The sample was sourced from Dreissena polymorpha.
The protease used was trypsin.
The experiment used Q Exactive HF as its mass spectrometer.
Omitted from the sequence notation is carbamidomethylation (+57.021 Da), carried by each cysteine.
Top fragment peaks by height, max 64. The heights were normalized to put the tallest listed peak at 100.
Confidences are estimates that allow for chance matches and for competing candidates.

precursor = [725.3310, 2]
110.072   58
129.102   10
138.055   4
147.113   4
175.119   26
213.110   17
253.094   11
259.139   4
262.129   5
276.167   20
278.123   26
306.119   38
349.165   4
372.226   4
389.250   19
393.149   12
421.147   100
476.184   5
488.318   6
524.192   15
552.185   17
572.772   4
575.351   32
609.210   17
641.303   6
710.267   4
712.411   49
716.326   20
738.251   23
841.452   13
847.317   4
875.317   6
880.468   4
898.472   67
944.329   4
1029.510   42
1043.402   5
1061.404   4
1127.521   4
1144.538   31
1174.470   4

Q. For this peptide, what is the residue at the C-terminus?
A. Arginine (R).

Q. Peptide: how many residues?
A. A total of 13 residues.

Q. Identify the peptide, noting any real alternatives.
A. (-17.03)-QGHDMGEHSVITR
Confidence: 99%

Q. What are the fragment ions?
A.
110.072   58 Imm-H
129.102   10 unassigned
138.055   4 unassigned
147.113   4 unassigned
175.119   26 y1
213.110   17 unassigned
253.094   11 int. HD
259.139   4 y2-NH3
262.129   5 unassigned
276.167   20 y2
278.123   26 a3
306.119   38 b3
349.165   4 unassigned
372.226   4 y3-NH3
389.250   19 y3
393.149   12 a4
421.147   100 b4
476.184   5 unassigned
488.318   6 y4
524.192   15 a5
552.185   17 b5
572.772   4 y10++
575.351   32 y5
609.210   17 b6
641.303   6 y11++
710.267   4 unassigned
712.411   49 y6
716.326   20 precursor-H2O++
738.251   23 b7
841.452   13 y7
847.317   4 a8
875.317   6 b8
880.468   4 y8-H2O
898.472   67 y8
944.329   4 b9-H2O
1029.510   42 y9
1043.402   5 b10-H2O
1061.404   4 b10
1127.521   4 y10-NH3
1144.538   31 y10
1174.470   4 unassigned

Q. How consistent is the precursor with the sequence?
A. From the calculated m/z, 725.3306, an error of +0.5 ppm follows.